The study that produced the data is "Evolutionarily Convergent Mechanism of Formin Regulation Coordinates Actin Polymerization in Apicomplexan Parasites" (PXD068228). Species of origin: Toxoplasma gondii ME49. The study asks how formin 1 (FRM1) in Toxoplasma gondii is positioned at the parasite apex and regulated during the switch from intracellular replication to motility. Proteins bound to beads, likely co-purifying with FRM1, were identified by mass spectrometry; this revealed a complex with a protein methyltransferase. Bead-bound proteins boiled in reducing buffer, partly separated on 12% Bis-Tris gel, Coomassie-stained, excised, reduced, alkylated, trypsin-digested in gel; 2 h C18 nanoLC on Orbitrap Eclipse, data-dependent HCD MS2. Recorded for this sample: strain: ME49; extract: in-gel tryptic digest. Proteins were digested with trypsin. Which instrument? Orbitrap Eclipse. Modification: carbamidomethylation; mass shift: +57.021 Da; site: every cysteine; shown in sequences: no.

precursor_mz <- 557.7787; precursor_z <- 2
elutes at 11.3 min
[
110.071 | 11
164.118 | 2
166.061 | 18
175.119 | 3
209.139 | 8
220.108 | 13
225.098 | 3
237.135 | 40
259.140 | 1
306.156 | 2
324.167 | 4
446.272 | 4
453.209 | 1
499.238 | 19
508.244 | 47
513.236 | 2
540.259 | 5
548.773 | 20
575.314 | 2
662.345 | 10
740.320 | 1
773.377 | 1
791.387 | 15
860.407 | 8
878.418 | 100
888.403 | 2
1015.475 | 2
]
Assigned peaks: 175.119 [y1]; 446.272 [y4]; 575.314 [y5]; 662.345 [y6]; 791.387 [y7]; 878.418 [y8]; 1015.475 [y9]; 508.244 [y9++]; 237.135 [b2]; 324.167 [b3]; 453.209 [b4]; 740.320 [b7]; 259.140 [y2-NH3]; 773.377 [y7-H2O]; 860.407 [y8-H2O]; 499.238 [y9-H2O++]; 306.156 [b3-H2O]; 209.139 [a2]; 548.773 [precursor-H2O++]; 225.098 [internal HS]; 110.071 [imm. H]
First choice: VHSESEAVTR (0.99)
Mods: none; Elemental formula: C45H75N15O18; Calculated mass: 1113.5415 Da; Error: +1.3 ppm; Share of listed intensity explained: 88%; Backbone bonds with an ion: 8 of 9; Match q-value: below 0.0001; Taxon: Toxoplasma gondii; Neutral mass: 1113.543 Da; Stretches of unproven order: V8-T9